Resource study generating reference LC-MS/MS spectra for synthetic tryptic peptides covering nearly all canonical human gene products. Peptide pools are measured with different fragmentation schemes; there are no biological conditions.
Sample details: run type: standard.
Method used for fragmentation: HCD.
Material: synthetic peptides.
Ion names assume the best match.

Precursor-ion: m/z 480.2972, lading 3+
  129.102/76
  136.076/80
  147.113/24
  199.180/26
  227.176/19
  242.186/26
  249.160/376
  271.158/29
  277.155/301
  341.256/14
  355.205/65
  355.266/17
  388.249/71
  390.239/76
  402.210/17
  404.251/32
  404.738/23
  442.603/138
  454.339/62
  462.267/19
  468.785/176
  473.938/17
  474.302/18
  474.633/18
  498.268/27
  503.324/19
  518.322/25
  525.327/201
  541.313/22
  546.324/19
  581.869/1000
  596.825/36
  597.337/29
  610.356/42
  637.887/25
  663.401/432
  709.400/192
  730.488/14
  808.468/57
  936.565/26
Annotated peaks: 147.113 is y1 +K | 404.251 is y4 +ASV | 541.313 is y5 +H | 271.158 is y5^2 | 709.400 is y7 +PA | 355.205 is y7^2 | 808.468 is y8 +V | 404.738 is y8^2 | 936.565 is y9 +K | 468.785 is y9^2 | 525.327 is y10^2 +I | 581.869 is y11^2 +L | 388.249 is y11^3 | 663.401 is y12^2 +Y | 442.603 is y12^3 | 277.155 is b2 +IY | 390.239 is b3 +L | 503.324 is b4 +I | 730.488 is b6 +KV | 518.322 is b9^2 +PAH | 129.102 is y1-18 | 637.887 is b12-18^2 | 249.160 is a2 | 199.180 is internal LI-28 | 227.176 is internal LI | 242.186 is internal IK | 341.256 is internal IKV | 454.339 is internal LIKV | 136.076 is Imm-Y
Ranking: {"IYLIKVPAHASVK": "99%"}
Modifications: none; Monoisotopic mass: 1437.8708 Da; Bonds covered: 9 of 12; Neutral mass: 1437.870 Da; Stretches of unproven order: P7-A8, A10-V12